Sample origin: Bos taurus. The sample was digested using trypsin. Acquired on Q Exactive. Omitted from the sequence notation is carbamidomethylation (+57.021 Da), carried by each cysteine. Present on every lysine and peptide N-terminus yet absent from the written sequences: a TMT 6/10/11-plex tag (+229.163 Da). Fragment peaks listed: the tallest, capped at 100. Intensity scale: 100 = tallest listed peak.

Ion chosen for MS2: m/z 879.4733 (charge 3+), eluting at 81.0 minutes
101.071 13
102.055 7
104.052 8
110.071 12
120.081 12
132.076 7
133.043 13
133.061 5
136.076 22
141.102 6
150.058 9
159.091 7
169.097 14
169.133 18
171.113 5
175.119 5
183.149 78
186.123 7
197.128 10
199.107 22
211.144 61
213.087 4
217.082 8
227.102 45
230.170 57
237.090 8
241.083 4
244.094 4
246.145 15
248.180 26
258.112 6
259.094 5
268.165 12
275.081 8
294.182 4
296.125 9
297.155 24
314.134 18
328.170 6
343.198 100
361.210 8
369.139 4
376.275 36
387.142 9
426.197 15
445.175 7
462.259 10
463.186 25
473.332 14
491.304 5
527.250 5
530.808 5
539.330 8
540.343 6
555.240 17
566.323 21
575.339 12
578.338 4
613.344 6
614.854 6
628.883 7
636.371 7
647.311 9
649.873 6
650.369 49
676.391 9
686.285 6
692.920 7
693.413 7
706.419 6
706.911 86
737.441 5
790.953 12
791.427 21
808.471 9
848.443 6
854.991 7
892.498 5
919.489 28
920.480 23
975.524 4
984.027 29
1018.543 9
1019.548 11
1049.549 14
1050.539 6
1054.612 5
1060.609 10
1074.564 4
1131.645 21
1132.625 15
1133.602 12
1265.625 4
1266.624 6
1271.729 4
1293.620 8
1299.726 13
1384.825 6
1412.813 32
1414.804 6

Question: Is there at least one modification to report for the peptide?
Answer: No, none to report.

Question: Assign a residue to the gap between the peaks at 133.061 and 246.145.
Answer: The difference is 113.084, which corresponds to leucine or isoleucine (L/I), residue mass 113.084.

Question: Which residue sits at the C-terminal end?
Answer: G (glycine).

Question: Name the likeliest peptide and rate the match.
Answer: EKESQAPALPAQEEMPVPLGG (firm, 99%)

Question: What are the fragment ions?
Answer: [(133.061, "y2"), (246.145, "y3"), (343.198, "y4"), (1060.609, "b5"), (530.808, "b5^2+"), (1131.645, "b6"), (566.323, "b6^2+"), (614.854, "b7^2+"), (1299.726, "b8"), (650.369, "b8^2+"), (1412.813, "b9"), (706.911, "b9^2+"), (790.953, "b11^2+"), (854.991, "b12^2+"), (984.027, "b14^2+"), (1049.549, "b15^2+"), (975.524, "b14-NH3^2+"), (1271.729, "a8"), (1384.825, "a9"), (268.165, "internal-PLG"), (294.182, "internal-PVP"), (297.155, "internal-QAP"), (328.170, "internal-MPV"), (426.197, "internal-PAQE"), (555.240, "internal-PAQEE"), (686.285, "internal-PAQEEM"), (101.071, "imm(Q)"), (102.055, "imm(E)"), (104.052, "imm(M)"), (230.170, "intact tag")]

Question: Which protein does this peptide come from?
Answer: Apolipoprotein A-IV (APOA4, Q32PJ2), residues 360 to 380.

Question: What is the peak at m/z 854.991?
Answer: m/z 854.991 is due to b12^2+, that is, the first 12 residues (EKESQAPALPAQ), charge 2+.

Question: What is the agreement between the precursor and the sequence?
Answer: The m/z calculates to 879.4717, so the error is +1.8 ppm.